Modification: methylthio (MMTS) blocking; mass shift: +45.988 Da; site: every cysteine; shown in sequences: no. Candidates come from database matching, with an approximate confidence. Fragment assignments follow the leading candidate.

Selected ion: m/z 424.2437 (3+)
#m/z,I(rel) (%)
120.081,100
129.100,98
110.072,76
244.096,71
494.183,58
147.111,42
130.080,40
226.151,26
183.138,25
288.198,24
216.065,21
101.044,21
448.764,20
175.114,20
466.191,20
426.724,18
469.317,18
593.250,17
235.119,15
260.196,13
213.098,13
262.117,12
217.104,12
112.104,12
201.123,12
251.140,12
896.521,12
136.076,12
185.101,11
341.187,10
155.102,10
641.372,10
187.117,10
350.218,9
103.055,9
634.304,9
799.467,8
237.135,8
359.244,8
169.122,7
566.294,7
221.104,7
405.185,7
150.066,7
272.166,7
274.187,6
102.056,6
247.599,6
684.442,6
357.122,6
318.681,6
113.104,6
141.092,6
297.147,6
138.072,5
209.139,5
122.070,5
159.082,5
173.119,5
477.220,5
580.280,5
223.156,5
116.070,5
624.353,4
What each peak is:
y1	147.111
y4	469.317
y6	684.442
y7	799.467
y8	896.521
y8++	448.764
b2	262.117
F immonium	120.081
Peptide matches:
1. FNLPDSKPKPK [very strong, 98%]
Mods: none; Molecular formula: C59H95N15O16; Calculated monoisotopic mass: 1269.7081 Da; Precursor error: +0.9 ppm; Explained intensity: 20%; Precursor neutral mass: 1269.709 Da; Residues the ladder does not order: F1-N2, S6-K7, P8-P10

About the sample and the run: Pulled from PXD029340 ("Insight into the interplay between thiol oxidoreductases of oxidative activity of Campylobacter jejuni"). Derived from Campylobacter jejuni subsp. jejuni 81116. Conditions of this sample: strain: 81116; genome: CP000814; material: cells; extract: periplasmic proteins (osmotic shock, TCA precipitation); medium: BHI with 5% fetal bovine serum; time: 16-18 h; setting: microaerobic, 37 °C. Peptides were produced with trypsin as the protease. The instrument in this experiment was Q Exactive.